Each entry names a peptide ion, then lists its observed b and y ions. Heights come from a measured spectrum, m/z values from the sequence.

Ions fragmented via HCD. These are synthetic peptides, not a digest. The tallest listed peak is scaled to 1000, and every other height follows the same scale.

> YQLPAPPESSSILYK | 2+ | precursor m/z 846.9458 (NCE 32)
peak 560.798 1000 "y10 2+";
peak 292.129 910 "b2";
peak 1120.589 670 "y10";
peak 1288.678 520 "y12";
peak 1023.536 170 "y9";
peak 405.213 140 "b3";
peak 512.271 110 "y9 2+";
peak 1191.626 80 "y11";
peak 310.176 60 "y2";
peak 701.385 60 "y13 2+";
peak 1401.762 60 "y13";
peak 147.113 50 "y1";
peak 797.440 50 "y7";
peak 423.260 30 "y3";
peak 926.483 30 "y8";
peak 502.266 20 "b4";
peak 536.344 20 "y4";
peak 573.303 20 "b5";
peak 644.843 20 "y12 2+";
peak 623.376 10 "y5";
peak 710.408 10 "y6";
peak 1157.547 10 "b11"

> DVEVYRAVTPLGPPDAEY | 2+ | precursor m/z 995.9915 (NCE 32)
peak 691.293 1000 "y6";
peak 1033.531 640 "b9";
peak 1300.690 460 "b12";
peak 958.452 400 "y9";
peak 932.484 390 "b8";
peak 748.315 320 "y7";
peak 1243.668 300 "b11";
peak 344.145 200 "b3";
peak 762.378 150 "b6";
peak 594.241 140 "y5";
peak 1059.499 140 "y10";
peak 215.103 110 "b2";
peak 833.415 110 "b7";
peak 443.214 70 "b4";
peak 182.081 50 "y1";
peak 805.415 50 "b15 2+";
peak 861.399 40 "y8";
peak 1385.706 30 "y13";
peak 1548.769 30 "y14";
peak 699.375 20 "b13 2+";
peak 1397.742 20 "b13";
peak 1609.822 20 "b15";
peak 606.277 10 "b5";
peak 650.848 10 "b12 2+";
peak 1680.859 10 "b16"

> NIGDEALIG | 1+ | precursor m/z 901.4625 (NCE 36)
peak 228.134 1000 "b2";
peak 600.262 410 "b6";
peak 400.183 270 "b4";
peak 529.225 190 "b5";
peak 285.156 150 "b3";
peak 713.346 110 "b7";
peak 189.123 90 "y2"

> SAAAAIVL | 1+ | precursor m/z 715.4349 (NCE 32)
peak 372.188 1000 "b5";
peak 301.151 350 "b4";
peak 485.272 320 "b6";
peak 230.114 160 "b3";
peak 231.170 60 "y2";
peak 584.340 40 "b7";
peak 159.076 30 "b2"

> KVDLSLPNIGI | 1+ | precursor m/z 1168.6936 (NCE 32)
peak 656.398 1000 "b6";
peak 513.303 710 "y5";
peak 980.578 270 "b9";
peak 543.314 240 "b5";
peak 626.387 200 "y6";
peak 456.282 180 "b4";
peak 867.493 160 "b8";
peak 343.198 140 "b3";
peak 753.451 70 "b7";
peak 1037.599 60 "b10";
peak 302.207 40 "y3";
peak 416.250 30 "y4";
peak 228.171 20 "b2";
peak 713.419 20 "y7";
peak 826.503 20 "y8";
peak 189.123 10 "y2"

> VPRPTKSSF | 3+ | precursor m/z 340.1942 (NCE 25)
peak 460.253 1000 "y8 2+";
peak 166.086 30 "y1";
peak 253.118 30 "y2";
peak 666.346 30 "y6";
peak 411.727 20 "y7 2+"